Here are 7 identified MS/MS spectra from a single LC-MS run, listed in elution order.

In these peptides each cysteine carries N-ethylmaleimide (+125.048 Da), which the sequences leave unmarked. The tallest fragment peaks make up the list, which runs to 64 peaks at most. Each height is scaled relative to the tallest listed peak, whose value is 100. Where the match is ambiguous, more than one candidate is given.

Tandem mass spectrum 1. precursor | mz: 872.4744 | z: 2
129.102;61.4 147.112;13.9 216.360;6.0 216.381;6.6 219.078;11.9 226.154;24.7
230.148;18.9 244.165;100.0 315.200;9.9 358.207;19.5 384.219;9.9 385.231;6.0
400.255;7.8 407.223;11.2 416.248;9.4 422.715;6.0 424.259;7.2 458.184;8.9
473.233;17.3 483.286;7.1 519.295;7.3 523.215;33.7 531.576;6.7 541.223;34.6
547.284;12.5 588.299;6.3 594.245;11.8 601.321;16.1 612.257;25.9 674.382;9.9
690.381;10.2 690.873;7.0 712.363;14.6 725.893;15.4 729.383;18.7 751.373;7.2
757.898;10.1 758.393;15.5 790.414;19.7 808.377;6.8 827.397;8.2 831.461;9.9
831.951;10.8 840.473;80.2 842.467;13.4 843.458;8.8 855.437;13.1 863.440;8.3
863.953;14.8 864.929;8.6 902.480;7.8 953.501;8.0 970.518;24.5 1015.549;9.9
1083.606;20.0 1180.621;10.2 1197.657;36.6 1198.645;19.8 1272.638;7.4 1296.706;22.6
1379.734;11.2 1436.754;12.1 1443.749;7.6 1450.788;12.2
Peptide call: TKAM(+15.99)VNLQIQKDNPK
ID confidence: 99%
Formula: C74H130N22O24S; Calculated mass: 1742.9349 Da; Cleavages seen: 13 of 14; Residues the ladder does not order: T1-K2
Ions assigned:
y1: 147.11
y2: 244.17
y3: 358.21
y4: 473.23
y5: 601.32
y6: 729.38
y7: 842.47
y8: 970.52
y9: 1083.61
y10: 1197.66
y11: 1296.71
y12: 1443.75
y13++: 757.90
b2: 230.15
b5: 547.28
b8: 902.48
b9: 1015.55
y1-H2O: 129.10
y2-H2O: 226.15
y6-NH3: 712.36
y8-NH3: 953.50
y10-NH3: 1180.62
y13-CH4SO: 1450.79
y13-CH4SO++: 725.89
b4-CH4SO: 384.22
b5-CH4SO: 483.29
b14-H2O++: 790.41
a5: 519.30
precursor-CH4SO++: 840.47
precursor-NH3++: 863.95
internal-AM(+15.99): 219.08
y13++ isotope: 758.39

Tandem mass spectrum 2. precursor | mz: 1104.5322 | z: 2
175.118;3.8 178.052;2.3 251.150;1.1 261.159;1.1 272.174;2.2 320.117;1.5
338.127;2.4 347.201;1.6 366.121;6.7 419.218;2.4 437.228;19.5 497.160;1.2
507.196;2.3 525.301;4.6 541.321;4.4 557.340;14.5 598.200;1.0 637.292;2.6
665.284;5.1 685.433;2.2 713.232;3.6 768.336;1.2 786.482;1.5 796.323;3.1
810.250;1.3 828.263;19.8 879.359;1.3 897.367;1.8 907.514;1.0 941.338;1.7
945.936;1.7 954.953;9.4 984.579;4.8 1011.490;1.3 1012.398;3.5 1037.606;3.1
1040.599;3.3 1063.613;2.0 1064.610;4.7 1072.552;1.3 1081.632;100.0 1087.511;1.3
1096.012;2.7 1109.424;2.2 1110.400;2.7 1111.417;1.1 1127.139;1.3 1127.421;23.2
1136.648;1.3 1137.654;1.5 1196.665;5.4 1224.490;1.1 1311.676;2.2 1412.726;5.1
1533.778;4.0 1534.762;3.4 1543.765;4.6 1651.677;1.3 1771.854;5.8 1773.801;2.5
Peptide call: WLHCMTDDPPTTKPLTAR
ID confidence: 99%
Formula: C97H150N26O29S2; Calculated mass: 2207.0503 Da; Cleavages seen: 14 of 17; Residues the ladder does not order: P10-T11, P14-L15, T16-A17
Ions assigned:
y1: 175.12
y3: 347.20
y5: 557.34
y6: 685.43
y7: 786.48
y9: 984.58
y10: 1081.63
y10++: 541.32
y11: 1196.67
y12: 1311.68
y13: 1412.73
y14: 1543.77
y16++: 954.95
y17++: 1011.49
b3: 437.23
b4: 665.28
b5: 796.32
b6: 897.37
b7: 1012.40
b8: 1127.42
b9: 1224.49
y10-H2O: 1063.61
y10-NH3: 1064.61
y16-H2O++: 945.94
b3-H2O: 419.22
b6-H2O: 879.36
b8-H2O: 1109.42
a2: 272.17
a4: 637.29
precursor-NH3++: 1096.01
internal-LH: 251.15
internal-HC-CO: 338.13
internal-HC: 366.12
internal-HCM: 497.16
internal-PPTTK: 525.30

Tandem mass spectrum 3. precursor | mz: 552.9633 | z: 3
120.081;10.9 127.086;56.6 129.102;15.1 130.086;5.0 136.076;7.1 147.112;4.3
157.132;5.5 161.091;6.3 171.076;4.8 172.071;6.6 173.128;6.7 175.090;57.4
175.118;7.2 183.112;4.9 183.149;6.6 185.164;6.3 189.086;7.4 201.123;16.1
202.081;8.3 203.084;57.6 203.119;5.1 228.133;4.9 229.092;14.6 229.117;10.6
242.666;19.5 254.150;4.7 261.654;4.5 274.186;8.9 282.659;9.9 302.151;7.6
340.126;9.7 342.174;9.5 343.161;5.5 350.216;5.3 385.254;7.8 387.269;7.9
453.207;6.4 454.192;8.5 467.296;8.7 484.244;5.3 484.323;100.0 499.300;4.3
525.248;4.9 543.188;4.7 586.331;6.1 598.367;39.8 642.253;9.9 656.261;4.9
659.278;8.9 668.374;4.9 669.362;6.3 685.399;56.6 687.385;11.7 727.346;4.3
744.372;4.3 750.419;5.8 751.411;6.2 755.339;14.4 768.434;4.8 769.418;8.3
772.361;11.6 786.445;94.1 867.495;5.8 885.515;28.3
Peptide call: AMVENGGLVTSNPLRV
ID confidence: 99%
Formula: C70H121N21O23S; Calculated mass: 1655.8665 Da; Cleavages seen: 10 of 15; Residues the ladder does not order: A1-M2, E4-G7, R15-V16
Ions assigned:
y2: 274.19
y3: 387.27
y4: 484.32
y4++: 242.67
y5: 598.37
y6: 685.40
y7: 786.45
y8: 885.52
b2: 203.08
b3: 302.15
b7: 659.28
b8: 772.36
y4-NH3: 467.30
y6-NH3: 668.37
y7-H2O: 768.43
y7-NH3: 769.42
y8-H2O: 867.50
y13-H2O++: 669.36
b7-NH3: 642.25
b8-NH3: 755.34
a2: 175.09
a8: 744.37
internal-TS-CO: 161.09
internal-TS-H2O: 171.08
internal-NG: 172.07
internal-VT-CO: 173.13
internal-VT-H2O: 183.11
internal-TS: 189.09
internal-VT: 201.12
internal-SN: 202.08
internal-GGL: 228.13
internal-NGG: 229.09
internal-VE: 229.12
internal-NGGL: 342.17
internal-VEN: 343.16

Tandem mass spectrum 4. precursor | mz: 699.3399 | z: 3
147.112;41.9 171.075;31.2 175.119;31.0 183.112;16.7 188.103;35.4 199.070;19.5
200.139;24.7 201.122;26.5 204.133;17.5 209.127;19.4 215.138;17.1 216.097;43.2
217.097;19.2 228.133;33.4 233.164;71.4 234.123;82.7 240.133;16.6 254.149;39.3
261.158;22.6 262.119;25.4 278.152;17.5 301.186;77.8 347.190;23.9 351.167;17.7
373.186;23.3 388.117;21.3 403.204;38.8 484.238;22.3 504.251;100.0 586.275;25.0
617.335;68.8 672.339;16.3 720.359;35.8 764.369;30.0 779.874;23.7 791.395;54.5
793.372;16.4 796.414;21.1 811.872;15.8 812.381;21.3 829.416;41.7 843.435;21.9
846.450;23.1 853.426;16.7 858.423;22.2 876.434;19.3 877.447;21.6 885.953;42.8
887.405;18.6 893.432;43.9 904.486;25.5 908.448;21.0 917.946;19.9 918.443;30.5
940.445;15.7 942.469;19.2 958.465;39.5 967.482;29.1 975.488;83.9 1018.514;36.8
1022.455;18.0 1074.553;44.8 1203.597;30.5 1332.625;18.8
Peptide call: NFSLRIDEVEEM(+15.99)LTNNR
ID confidence: 99%
Formula: C87H142N26O32S; Calculated mass: 2095.0004 Da; Cleavages seen: 10 of 16; Residues the ladder does not order: N1-F2, S3-D7
Ions assigned:
y1: 175.12
y3: 403.20
y4: 504.25
y5: 617.34
y6: 764.37
y8: 1022.46
y15++: 917.95
b2: 262.12
b7: 846.45
b8: 975.49
b9: 1074.55
b10: 1203.60
y15-CH4SO++: 885.95
b7-NH3: 829.42
b8-NH3: 958.47
a2: 234.12
y15++ isotope: 918.44
Likely co-fragmented peptide: LNKDDPIGNINLAMEIAEK [z=3] - y1 147.11, b2 228.13, y3 347.19, y6 720.36, y7 791.40, b7 796.41, b9 967.48

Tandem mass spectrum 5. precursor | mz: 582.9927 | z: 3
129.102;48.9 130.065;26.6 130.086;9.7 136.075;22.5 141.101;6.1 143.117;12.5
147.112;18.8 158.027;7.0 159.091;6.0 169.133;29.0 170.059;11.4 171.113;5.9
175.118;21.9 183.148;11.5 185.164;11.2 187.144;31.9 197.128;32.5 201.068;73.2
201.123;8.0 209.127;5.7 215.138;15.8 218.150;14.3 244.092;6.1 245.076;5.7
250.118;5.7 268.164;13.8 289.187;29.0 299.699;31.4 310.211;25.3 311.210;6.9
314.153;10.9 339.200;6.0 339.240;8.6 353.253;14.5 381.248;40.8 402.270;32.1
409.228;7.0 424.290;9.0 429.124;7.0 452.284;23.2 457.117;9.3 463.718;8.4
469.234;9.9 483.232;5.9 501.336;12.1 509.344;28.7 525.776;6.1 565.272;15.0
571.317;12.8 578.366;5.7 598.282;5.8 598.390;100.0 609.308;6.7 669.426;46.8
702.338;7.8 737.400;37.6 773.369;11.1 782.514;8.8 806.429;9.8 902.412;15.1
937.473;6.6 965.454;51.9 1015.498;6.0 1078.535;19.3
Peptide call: KPIGLCCIAPVLAAK
ID confidence: 99%
Formula: C80H135N19O20S2; Calculated mass: 1745.9572 Da; Cleavages seen: 11 of 14; Residues the ladder does not order: K1-I3, G4-L5
Ions assigned:
y1: 147.11
y2: 218.15
y3: 289.19
y4: 402.27
y5: 501.34
y6: 598.39
y6++: 299.70
y7: 669.43
y8: 782.51
b3: 339.24
b5: 509.34
b6: 737.40
b7: 965.45
b7++: 483.23
b8: 1078.54
y1-H2O: 129.10
y1-NH3: 130.09
y2-NH3: 201.12
b2-NH3: 209.13
internal-IG-CO: 143.12
internal-PV-CO: 169.13
internal-IG: 171.11
internal-PV: 197.13
internal-PIG: 268.16
internal-PVL: 310.21
internal-PIGL: 381.25
internal-CC-CO: 429.12
internal-PVLAA: 452.28
internal-CC: 457.12
internal-PIGLC: 609.31

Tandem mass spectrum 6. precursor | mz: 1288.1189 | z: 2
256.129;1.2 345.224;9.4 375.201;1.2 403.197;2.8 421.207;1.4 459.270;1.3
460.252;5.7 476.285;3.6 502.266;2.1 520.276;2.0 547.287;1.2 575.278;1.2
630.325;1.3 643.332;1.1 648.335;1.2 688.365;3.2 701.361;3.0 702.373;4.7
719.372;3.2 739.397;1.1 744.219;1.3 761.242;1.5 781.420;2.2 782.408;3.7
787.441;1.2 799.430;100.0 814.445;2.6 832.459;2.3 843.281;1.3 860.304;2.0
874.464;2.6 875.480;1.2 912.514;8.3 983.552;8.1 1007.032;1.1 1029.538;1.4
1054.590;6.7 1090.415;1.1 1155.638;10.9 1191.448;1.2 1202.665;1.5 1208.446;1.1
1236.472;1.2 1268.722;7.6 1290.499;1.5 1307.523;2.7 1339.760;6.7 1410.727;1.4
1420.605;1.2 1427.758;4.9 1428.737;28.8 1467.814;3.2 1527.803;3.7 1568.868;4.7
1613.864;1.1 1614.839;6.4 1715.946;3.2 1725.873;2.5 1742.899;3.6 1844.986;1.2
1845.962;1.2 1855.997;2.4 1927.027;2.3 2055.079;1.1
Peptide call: VSCSDNEFTQALTAAIPPESLTR
ID confidence: 99%
Formula: C110H175N29O40S; Calculated mass: 2574.2272 Da; Cleavages seen: 13 of 22; Residues the ladder does not order: V1-N6, P18-E19, S20-R23
Ions assigned:
y4: 476.29
y6: 702.37
y7: 799.43
y8: 912.51
y9: 983.55
y10: 1054.59
y11: 1155.64
y12: 1268.72
y13: 1339.76
y14: 1467.81
y15: 1568.87
y16: 1715.95
y17: 1844.99
b7: 860.30
b11: 1307.52
b12: 1420.61
y7-H2O: 781.42
y7-NH3: 782.41
b7-NH3: 843.28
b9-H2O: 1090.42
b11-NH3: 1290.50

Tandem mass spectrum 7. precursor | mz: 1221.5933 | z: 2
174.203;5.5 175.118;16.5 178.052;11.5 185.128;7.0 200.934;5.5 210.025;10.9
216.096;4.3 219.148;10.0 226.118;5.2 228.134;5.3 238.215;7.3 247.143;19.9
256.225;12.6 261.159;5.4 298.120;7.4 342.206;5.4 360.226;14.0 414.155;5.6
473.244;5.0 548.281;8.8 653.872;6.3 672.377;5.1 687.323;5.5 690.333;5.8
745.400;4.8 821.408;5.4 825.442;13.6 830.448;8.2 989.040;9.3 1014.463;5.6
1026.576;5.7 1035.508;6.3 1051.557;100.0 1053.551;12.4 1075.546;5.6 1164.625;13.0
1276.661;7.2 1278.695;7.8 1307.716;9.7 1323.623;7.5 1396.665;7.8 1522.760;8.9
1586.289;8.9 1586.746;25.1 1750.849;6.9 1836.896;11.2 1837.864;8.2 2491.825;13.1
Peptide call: VFIMDSCDELIPEYLNFIR
ID confidence: 90%
Formula: C112H168N24O33S2; Calculated mass: 2441.1647 Da; Cleavages seen: 6 of 18; Residues the ladder does not order: V1-F2, M4-D5, S6-L10, P12-I18
Ions assigned:
y1: 175.12
y8: 1051.56
y9: 1164.63
y14: 1836.90
b2: 247.14
b3: 360.23
a2: 219.15

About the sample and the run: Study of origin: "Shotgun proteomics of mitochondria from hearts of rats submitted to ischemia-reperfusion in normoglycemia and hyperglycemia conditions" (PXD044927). Organism of origin: Rattus norvegicus. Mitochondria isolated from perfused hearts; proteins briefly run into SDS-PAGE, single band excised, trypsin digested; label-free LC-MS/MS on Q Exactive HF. The sample: material: cardiac mitochondria; treatment: ex vivo ischemia-reperfusion; medium: hyperglycemic Krebs-Henseleit buffer. Enzyme used for proteolysis: trypsin. Instrument used: Q Exactive HF.